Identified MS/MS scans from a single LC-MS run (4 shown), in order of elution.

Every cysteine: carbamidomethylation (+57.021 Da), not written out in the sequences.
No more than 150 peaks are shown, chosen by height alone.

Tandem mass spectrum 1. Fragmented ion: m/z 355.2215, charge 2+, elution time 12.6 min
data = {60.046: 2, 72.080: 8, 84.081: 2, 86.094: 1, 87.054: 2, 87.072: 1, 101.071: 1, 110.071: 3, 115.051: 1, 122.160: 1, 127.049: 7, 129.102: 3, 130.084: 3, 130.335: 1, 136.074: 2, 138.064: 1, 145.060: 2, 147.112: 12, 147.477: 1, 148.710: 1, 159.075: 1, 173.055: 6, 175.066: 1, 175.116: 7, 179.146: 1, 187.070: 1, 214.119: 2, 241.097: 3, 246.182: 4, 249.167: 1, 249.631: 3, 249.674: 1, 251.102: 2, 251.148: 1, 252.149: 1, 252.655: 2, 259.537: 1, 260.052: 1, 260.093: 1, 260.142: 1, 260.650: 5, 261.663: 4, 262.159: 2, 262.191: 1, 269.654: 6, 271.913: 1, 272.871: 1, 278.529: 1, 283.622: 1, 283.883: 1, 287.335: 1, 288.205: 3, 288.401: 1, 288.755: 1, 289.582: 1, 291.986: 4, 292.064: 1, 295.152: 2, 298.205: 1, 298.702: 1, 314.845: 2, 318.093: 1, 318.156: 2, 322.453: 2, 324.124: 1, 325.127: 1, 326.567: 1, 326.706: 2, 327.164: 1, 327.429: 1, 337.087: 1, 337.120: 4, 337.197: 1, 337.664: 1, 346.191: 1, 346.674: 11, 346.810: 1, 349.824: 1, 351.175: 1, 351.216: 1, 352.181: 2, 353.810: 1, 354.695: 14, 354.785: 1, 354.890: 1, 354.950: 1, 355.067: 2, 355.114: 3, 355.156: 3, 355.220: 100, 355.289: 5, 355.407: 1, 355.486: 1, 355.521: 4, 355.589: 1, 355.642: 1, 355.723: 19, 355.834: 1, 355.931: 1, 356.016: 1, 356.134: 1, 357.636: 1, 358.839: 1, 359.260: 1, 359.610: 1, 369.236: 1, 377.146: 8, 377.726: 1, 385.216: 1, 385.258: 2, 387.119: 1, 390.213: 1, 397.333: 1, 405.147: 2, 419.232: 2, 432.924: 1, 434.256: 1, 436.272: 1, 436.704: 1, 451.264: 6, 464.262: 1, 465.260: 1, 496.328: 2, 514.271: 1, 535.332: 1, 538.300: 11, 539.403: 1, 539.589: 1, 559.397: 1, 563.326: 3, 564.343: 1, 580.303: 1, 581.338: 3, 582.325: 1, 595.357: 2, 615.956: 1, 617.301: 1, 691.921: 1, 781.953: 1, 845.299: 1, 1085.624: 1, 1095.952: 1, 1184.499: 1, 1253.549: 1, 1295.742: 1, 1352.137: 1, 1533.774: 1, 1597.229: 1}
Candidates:
1. GGVHIVK 99%
PTMs: none
Annotation:
mz,ion
355.22,prec++
147.11,y1
72.08,imm V
246.18,y2
110.07,imm H
563.33,b6
129.10,y1-H2O
130.08,y1-NH3
496.33,y4
87.05,a2
214.12,b3
84.08,imm K-NH3
326.71,y6++
298.21,y5++
351.18,b4
535.33,a6
115.05,b2
359.26,y3
86.09,imm L/I
464.26,b5

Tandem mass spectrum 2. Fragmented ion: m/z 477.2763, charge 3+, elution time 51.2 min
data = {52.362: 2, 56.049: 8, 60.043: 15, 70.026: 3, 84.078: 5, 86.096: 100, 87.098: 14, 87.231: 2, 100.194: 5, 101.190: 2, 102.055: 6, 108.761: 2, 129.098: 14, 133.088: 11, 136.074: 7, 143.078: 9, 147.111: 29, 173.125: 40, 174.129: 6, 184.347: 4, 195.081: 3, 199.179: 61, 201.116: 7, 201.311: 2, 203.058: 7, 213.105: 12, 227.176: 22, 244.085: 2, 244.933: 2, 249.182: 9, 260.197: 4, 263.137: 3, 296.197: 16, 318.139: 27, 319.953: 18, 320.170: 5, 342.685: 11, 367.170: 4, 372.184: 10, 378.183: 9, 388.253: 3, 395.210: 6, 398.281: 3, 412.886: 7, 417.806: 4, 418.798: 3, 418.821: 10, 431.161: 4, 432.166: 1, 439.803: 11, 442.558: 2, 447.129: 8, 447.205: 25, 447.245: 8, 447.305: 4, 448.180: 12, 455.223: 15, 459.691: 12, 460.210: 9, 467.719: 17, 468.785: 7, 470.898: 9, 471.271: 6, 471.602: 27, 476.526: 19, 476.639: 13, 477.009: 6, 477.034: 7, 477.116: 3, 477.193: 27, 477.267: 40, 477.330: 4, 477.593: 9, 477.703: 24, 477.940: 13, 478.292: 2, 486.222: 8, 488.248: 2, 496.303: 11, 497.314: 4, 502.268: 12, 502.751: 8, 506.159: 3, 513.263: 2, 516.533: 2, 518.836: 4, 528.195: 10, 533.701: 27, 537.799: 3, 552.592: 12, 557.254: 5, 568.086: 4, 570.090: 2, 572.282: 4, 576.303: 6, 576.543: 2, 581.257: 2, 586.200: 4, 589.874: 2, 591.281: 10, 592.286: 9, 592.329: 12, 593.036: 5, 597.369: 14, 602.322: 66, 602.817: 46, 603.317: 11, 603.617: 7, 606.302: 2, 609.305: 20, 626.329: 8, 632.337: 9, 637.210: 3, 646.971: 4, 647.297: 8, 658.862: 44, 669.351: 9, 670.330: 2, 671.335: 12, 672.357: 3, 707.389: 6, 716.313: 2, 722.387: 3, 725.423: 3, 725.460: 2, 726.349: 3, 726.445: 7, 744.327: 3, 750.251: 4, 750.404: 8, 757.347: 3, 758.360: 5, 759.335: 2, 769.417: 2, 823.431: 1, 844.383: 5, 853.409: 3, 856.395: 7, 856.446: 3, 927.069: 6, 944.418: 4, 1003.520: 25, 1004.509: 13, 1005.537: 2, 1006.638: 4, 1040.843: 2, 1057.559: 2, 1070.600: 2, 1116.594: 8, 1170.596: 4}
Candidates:
1. ILSIYDQTHVIK 99%
PTMs: none
Annotation:
mz,ion
86.10,imm L/I
602.32,y10++
199.18,a2
658.86,y11++
477.27,internal LSIY
147.11,y1
471.60,prec-NH3+++
1003.52,y8
227.18,b2
296.20,b3-H2O
60.04,imm S
87.10,imm L/I 13C
597.37,y5
502.27,y8++
1116.59,y9
136.07,imm Y
471.27,prec-H2O+++
260.20,y2
367.17,internal QTH
1170.60,b10
725.42,y6
823.43,y7-NH3

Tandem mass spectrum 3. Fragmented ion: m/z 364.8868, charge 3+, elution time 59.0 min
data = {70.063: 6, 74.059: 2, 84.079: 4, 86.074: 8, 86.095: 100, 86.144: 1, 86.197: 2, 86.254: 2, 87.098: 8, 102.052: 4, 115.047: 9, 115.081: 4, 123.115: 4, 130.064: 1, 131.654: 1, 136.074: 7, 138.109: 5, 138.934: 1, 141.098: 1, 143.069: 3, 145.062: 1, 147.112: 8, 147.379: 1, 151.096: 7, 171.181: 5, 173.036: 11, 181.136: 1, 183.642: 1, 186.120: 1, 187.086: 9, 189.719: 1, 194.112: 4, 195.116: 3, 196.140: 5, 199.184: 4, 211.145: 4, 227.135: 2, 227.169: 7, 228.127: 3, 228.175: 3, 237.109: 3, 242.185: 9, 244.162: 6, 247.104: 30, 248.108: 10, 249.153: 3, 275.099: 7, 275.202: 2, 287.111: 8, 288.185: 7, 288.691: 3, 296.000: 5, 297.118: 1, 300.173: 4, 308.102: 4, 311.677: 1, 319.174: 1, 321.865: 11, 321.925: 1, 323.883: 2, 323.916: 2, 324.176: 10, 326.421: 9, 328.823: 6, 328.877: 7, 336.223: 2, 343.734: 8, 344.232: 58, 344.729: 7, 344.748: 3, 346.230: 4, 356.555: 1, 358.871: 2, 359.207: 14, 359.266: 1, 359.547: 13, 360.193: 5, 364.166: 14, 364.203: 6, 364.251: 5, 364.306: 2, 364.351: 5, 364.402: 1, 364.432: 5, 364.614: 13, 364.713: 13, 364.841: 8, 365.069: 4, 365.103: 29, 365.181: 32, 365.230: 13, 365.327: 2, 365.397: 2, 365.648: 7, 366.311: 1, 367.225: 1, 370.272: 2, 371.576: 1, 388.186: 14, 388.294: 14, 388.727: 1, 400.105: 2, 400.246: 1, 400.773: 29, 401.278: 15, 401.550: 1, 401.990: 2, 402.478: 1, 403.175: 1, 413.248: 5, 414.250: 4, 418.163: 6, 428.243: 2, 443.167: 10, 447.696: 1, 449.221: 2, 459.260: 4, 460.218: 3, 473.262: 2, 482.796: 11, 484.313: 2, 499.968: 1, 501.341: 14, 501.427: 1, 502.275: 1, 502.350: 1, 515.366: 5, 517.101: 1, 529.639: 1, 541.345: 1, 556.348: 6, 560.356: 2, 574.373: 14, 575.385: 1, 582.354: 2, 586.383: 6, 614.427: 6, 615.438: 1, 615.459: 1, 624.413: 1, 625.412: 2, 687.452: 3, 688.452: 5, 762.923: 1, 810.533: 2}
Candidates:
1. EYLLWLKK 98%
PTMs: none
Annotation:
mz,ion
86.10,imm L/I
344.23,y5++
400.77,y6++
401.28,y6++ 13C
388.29,y3
388.19,b3-H2O
574.37,y4
359.21,prec-NH3+++
242.19,internal LK
147.11,y1
136.07,imm Y
275.10,b2-H2O
138.11,y2++
300.17,internal LW
687.45,y5
275.20,y2
74.06,y1++

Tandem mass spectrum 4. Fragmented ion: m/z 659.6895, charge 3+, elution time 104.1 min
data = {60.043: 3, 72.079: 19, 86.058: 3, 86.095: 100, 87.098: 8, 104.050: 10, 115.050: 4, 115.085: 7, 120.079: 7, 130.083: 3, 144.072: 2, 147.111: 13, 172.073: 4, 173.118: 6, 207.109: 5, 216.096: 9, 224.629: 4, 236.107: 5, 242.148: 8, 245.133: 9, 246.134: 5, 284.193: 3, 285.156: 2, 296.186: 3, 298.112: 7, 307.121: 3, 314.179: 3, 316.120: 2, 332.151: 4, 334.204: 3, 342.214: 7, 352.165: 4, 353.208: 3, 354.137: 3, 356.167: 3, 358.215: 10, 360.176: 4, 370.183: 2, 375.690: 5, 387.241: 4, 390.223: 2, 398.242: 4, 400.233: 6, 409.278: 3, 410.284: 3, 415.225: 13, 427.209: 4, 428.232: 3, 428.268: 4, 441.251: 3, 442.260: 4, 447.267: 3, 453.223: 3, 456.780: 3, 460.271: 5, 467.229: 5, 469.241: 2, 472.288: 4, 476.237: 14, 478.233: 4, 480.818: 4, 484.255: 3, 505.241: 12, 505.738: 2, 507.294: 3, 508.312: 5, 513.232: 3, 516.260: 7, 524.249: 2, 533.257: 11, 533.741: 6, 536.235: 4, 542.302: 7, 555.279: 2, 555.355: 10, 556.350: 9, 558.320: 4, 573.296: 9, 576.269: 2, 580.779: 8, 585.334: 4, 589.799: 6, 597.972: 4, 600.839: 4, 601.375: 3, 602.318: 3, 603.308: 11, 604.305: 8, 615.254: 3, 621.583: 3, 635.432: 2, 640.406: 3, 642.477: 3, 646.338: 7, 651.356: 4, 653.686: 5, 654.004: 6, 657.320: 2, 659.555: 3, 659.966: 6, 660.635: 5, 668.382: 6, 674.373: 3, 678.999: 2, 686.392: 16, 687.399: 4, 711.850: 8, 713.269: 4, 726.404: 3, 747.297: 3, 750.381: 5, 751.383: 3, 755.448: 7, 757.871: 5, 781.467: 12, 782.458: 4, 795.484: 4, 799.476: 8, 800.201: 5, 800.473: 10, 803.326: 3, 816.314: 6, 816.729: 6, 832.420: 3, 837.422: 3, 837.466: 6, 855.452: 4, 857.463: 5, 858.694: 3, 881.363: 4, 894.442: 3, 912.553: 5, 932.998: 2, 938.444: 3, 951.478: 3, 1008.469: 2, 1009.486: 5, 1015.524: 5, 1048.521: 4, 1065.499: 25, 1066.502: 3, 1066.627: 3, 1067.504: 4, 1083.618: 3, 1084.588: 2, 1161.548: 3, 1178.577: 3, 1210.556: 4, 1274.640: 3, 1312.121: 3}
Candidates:
1. LTVIQMLLGGGGSFSTGGPGK 99%
PTMs: none
Annotation:
mz,ion
86.10,imm L/I
1065.50,y13
72.08,imm V
686.39,b6
476.24,y11++
147.11,y1
415.23,y5
781.47,b7-H2O
533.26,y13++
603.31,y7
104.05,imm M
555.36,b5
358.22,y4
245.13,internal ML
580.78,y14-H2O++
711.85,y16++
87.10,imm L/I 13C
799.48,b7
646.34,y15++
120.08,imm F
668.38,b6-H2O
589.80,y14++
654.00,prec-NH3+++
750.38,y8
375.69,y8++
467.23,y11-H2O++
912.55,b8
653.69,prec-H2O+++
115.05,internal GG
782.46,b7-NH3
172.07,internal GGG
687.40,b6 13C
409.28,b4-H2O
837.42,y9
1274.64,y15-NH3
751.38,y8 13C
894.44,y10
1083.62,b11
1178.58,y14
1066.50,y13 13C
1161.55,y14-NH3
832.42,y18++
524.25,y13-H2O++
285.16,internal LGGG
1008.47,y12

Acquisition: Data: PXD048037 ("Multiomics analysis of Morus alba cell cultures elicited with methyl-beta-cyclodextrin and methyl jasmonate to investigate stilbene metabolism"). The sample comes from Morus alba. Experimental condition: material: suspension culture cells; extract: total protein, phenol extraction, tryptic digest; time: 72 h. The sample was digested using trypsin. Precursors were fragmented using CID; instrument: 6550 iFunnel Q-TOF LC/MS.